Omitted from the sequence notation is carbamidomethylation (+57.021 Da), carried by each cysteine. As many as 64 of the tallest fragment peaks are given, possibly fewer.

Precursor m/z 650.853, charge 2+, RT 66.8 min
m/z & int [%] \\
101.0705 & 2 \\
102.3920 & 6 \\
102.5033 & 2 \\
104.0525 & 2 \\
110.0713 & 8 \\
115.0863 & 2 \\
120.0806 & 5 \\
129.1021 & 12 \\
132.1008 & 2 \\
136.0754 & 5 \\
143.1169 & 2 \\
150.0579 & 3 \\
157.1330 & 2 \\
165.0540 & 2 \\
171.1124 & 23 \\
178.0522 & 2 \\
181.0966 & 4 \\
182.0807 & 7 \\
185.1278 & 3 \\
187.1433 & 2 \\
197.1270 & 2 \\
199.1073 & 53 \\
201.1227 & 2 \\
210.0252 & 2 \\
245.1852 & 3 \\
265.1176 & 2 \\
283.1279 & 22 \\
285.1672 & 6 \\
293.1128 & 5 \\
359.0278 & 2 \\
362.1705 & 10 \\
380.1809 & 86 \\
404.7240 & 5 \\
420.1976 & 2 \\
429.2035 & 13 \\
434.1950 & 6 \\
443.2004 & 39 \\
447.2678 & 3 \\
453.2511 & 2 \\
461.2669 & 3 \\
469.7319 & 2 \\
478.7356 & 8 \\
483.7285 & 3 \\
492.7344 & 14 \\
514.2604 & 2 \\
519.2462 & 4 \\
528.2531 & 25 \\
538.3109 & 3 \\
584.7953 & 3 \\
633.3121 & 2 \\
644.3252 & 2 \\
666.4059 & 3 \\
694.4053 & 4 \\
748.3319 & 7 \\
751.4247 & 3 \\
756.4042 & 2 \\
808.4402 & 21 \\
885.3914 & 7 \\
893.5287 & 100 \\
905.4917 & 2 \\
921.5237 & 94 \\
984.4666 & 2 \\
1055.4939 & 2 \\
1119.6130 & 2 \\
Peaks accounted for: y1 (182.08), y2 (283.13), y3 (380.18), b3 (285.17), b6 (538.31), b8 (694.41), b9 (751.42), b10 (808.44), b10 2+ (404.72), b11 (921.52), b11 2+ (461.27), b13 (1119.61), y2-H2O (265.12), y3-H2O (362.17), a2 (101.07), a8 (666.41), a11 (893.53), int GI-CO (143.12), int GI (171.11), int PT-H2O (181.10), int PT (199.11), imm Y (136.08)
Candidates, best first:
1. GARPGVGVGGIPTY: 0.99
Modified residues: none
Matched intensity: 68%
Bond coverage: 8 of 13
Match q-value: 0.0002
Protein's organism: Homo sapiens
Neutral mass: 1299.691 Da

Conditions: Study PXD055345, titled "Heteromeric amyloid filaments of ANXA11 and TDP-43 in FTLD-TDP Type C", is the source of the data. The specimen is from Homo sapiens. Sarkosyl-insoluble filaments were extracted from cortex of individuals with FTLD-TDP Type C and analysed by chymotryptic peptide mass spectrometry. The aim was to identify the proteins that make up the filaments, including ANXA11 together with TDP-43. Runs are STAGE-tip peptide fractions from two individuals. Proteolysis: chymotrypsin. Which instrument and fragmentation? Q Exactive Plus and HCD.